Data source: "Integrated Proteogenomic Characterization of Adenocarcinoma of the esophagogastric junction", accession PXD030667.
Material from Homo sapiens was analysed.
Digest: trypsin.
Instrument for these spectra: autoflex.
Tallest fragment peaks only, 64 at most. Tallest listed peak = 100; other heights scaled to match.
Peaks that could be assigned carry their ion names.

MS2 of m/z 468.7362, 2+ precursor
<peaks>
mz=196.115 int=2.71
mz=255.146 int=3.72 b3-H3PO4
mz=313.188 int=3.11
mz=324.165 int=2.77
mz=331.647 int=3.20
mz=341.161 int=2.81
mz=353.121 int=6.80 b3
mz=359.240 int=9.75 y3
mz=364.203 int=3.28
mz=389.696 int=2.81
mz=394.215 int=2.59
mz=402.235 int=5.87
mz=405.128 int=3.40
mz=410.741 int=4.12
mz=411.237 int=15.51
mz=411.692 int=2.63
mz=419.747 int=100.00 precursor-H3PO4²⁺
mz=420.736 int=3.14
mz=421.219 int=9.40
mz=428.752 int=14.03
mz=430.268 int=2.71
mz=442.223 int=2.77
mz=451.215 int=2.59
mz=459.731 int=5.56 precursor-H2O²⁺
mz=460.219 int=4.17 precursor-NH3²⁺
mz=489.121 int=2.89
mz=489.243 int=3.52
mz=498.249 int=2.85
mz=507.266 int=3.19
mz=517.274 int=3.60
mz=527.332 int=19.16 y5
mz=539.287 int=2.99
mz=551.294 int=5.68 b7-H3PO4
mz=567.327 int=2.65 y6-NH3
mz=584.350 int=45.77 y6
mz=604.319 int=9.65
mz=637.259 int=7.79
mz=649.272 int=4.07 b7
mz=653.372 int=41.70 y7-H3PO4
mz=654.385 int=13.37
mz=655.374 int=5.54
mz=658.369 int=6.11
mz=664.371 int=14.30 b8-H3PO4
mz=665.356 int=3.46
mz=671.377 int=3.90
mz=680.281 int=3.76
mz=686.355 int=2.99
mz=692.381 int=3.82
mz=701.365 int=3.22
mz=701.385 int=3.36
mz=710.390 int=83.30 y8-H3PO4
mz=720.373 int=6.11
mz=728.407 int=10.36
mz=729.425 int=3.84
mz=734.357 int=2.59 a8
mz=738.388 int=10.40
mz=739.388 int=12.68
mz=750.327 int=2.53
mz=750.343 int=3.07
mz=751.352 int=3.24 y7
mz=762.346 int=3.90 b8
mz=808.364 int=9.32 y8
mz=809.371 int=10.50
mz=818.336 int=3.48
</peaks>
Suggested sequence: KGS[+79.9663]GPAALR
Confidence: 0.99
Competing matches: nothing close
Modifications: phosphorylation on S3; Chemical formula: C36H66N13O14P; Calculated mass: 935.4590 Da; Error: -1.2 ppm; Matched intensity: 61%; Bond coverage: 7 of 8; Protein match: Mannosyl-oligosaccharide 1,2-alpha-mannosidase IA (MAN1A1, P33908); Residues: 29-37; Species: Homo sapiens